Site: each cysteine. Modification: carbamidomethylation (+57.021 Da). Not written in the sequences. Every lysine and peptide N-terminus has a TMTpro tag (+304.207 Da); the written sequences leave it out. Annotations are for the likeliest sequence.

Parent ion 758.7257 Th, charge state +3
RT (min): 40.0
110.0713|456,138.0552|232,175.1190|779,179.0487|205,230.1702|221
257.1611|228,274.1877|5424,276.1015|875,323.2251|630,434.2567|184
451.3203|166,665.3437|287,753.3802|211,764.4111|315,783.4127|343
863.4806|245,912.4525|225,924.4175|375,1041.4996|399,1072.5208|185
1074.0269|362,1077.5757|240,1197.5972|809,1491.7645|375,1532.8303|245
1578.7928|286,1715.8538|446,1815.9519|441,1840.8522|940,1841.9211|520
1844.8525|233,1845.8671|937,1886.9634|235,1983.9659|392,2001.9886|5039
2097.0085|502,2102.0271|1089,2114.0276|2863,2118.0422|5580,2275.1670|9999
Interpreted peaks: {"H immonium": 110.0713, "y1": 175.1190, "y2-NH3": 257.1611, "y2": 274.1877, "b1": 434.2567, "b4": 665.3437, "b5": 764.4111, "y7": 783.4127, "b6": 863.4806, "y8": 912.4525, "y9": 1041.4996, "b8": 1077.5757, "y10": 1197.5972, "b11": 1491.7645, "b12": 1578.7928, "b13": 1715.8538, "b16-NH3": 1983.9659}
Putative peptide: ESGSVVVDREESHVADVR
Assignment confidence: high
Modified residues: only the fixed ones; Theoretical neutral mass: 2273.1572 Da; Intensity explained: 26%; Cleavages seen: 12 of 17; Order not shown by the fragments: S2-S4, V7-D8, V14-D16

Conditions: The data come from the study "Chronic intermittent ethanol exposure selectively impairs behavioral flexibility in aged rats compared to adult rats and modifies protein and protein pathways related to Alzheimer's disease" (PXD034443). The sample was prepared from Rattus norvegicus. For digestion, trypsin was used. Data acquired on Q Exactive HF.